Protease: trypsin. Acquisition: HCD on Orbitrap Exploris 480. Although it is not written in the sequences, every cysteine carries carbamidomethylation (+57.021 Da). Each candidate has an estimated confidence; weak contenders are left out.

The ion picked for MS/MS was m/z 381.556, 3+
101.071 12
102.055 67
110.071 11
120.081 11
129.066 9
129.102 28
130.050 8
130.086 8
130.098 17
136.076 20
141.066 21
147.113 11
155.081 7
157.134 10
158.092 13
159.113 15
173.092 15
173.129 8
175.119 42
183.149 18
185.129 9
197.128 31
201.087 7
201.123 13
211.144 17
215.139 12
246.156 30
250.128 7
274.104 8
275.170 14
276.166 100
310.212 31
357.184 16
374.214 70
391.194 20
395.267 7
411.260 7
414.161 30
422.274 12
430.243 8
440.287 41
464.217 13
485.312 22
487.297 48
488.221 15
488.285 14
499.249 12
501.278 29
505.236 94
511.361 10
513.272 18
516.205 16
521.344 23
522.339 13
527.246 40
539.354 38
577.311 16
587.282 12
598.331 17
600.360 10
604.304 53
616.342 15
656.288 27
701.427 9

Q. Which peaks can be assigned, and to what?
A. 175.119 = y1 +R | 276.166 = y2 +T | 391.194 = y3 +D | 505.236 = y4 +N | 604.304 = y5 +V | 440.287 = b4 | 539.354 = b5 +V | 158.092 = y1-17 | 587.282 = y5-17 | 422.274 = b4-18 | 521.344 = b5-18 | 511.361 = a5 | 310.212 = internal PIV | 411.260 = internal TPIV

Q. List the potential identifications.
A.
  KTPIVVNDTR | 0.99

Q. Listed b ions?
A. b4 and b5.